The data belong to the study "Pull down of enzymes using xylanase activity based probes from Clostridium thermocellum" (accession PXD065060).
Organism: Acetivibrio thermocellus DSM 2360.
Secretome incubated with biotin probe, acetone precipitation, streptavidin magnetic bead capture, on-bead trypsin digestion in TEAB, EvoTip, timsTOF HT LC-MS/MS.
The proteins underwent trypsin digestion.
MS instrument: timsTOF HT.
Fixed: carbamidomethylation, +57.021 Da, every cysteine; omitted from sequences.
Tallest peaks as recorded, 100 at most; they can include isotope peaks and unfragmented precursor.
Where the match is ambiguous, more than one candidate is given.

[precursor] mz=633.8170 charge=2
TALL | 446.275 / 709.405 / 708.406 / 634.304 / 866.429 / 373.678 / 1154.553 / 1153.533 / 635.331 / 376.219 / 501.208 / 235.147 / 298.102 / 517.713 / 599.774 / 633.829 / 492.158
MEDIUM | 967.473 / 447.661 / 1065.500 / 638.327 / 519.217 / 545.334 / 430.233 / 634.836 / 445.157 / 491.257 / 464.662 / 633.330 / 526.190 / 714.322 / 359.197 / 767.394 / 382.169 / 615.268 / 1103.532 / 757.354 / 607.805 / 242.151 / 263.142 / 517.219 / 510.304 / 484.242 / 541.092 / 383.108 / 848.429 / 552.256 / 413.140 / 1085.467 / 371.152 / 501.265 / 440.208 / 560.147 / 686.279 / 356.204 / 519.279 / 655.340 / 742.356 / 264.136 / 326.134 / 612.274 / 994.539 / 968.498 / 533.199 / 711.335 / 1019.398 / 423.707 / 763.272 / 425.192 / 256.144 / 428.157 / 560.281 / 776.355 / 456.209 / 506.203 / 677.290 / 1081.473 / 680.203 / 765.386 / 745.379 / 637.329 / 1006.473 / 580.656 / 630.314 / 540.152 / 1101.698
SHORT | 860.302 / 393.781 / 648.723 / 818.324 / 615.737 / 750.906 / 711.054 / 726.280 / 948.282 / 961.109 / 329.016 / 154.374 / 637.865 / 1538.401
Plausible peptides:
* IGETTQFNTQK [90%]
PTMs: none | Molecular formula: C54H87N15O20 | Error: -4.5 ppm | Explained intensity: 12% | Backbone bonds with an ion: 6 of 10 | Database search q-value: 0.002 | Measured neutral mass: 1265.619 Da | Residues the ladder does not order: G2-E3, F7-N8, T9-K11
Peak identities: y3-NH3 = 359.197, y3 = 376.219, y8^2+ = 484.242, b6 = 630.314, y5 = 637.329, y6 = 765.386, y7-H2O = 848.429, y7 = 866.429, y8 = 967.473, y10 = 1153.533